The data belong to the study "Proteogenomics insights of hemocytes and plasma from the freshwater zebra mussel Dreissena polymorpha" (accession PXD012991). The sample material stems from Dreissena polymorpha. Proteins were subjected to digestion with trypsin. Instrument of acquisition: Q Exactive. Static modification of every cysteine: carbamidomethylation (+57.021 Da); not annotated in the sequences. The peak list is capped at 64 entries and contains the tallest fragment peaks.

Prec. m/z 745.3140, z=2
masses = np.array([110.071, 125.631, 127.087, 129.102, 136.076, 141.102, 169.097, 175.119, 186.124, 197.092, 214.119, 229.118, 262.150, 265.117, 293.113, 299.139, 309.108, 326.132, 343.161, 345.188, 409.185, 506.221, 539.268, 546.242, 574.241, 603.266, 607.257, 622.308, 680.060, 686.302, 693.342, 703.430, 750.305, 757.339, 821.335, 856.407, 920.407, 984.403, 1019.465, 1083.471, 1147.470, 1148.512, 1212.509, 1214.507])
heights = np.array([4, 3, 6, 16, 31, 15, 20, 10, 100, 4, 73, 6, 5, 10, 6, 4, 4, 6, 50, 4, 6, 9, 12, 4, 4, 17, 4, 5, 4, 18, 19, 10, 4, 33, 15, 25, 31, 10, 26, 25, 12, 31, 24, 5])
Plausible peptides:
  NVEYYAM[+15.9949]GHM[+15.9949]SR 0.99
Share of listed intensity explained: 73% | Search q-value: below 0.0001
Fragment assignments:
Imm-H	110.071
Imm-Y	136.076
y(1)	175.119
a(2)	186.124
b(2)-NH3	197.092
b(2)	214.119
internal-VE	229.118
y(2)	262.150
internal-EY-CO	265.117
internal-EY	293.113
b(3)-NH3	326.132
b(3)	343.161
y(3)-CH4SO	345.188
y(3)	409.185
b(4)	506.221
y(5)-CH4SO	539.268
y(4)	546.242
y(9) 2+	574.241
y(5)	603.266
y(6)-CH4SO	686.302
y(6)	750.305
y(7)-CH4SO	757.339
y(7)	821.335
y(8)-CH4SO	920.407
y(8)	984.403
y(9)-CH4SO	1083.471
y(9)	1147.470
y(10)-CH4SO	1212.509